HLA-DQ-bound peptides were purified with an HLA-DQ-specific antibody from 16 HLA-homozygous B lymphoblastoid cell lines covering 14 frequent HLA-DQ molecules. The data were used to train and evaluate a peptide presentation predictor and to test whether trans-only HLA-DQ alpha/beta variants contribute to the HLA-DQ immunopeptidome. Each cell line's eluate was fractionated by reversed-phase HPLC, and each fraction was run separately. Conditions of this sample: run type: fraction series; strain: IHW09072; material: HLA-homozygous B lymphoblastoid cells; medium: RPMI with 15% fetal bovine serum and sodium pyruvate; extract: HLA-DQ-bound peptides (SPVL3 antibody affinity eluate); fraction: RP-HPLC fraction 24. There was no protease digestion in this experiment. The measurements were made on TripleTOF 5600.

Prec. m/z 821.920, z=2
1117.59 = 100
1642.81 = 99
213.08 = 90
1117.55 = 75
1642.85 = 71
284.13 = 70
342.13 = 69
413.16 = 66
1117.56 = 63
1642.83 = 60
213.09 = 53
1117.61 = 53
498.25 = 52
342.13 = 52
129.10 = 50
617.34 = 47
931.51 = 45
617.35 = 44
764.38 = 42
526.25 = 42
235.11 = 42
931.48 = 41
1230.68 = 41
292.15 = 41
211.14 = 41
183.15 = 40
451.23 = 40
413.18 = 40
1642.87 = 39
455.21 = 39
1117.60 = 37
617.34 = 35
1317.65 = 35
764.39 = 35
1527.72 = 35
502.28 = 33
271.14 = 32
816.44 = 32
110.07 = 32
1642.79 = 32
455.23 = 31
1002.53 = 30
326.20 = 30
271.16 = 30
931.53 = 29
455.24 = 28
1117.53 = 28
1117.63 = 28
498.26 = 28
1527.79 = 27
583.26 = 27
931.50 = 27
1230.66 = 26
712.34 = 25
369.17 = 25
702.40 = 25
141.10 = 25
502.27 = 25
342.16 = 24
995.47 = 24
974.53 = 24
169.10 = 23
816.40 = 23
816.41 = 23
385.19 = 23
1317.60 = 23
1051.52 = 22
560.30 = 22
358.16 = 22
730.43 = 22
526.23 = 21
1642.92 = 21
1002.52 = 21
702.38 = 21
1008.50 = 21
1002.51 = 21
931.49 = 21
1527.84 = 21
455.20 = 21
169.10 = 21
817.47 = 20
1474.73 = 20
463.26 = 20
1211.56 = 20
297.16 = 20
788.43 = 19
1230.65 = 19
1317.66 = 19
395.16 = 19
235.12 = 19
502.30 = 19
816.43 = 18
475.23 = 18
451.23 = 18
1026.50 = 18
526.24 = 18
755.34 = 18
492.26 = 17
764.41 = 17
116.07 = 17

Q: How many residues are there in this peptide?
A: 15 residues.

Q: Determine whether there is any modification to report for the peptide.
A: None.

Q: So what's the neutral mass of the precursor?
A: Evaluating 2 × (m/z − 1.00728) gives 1641.825 Da.

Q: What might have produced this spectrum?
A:
1. APDELWNSLGPHPIP (99%)

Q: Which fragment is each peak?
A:
110.07 → imm(H)
116.07 → y1
141.10 → a2
169.10 → b2
211.14 → y2-H2O
284.13 → b3
326.20 → y3
342.13 → internal-PDE
358.16 → internal-DEL
395.16 → b4-H2O
413.16 → b4
455.21 → internal-PDEL
463.26 → y4
498.25 → a5
526.25 → b5
560.30 → y5
617.34 → y6
712.34 → b6
730.43 → y7
755.34 → internal-PDELWN
764.38 → b14²⁺
817.47 → y8
931.50 → y9
1008.50 → b9-H2O
1026.50 → b9
1117.59 → y10
1230.66 → y11
1317.60 → b12
1474.73 → y13
1527.79 → b14
1642.83 → precursor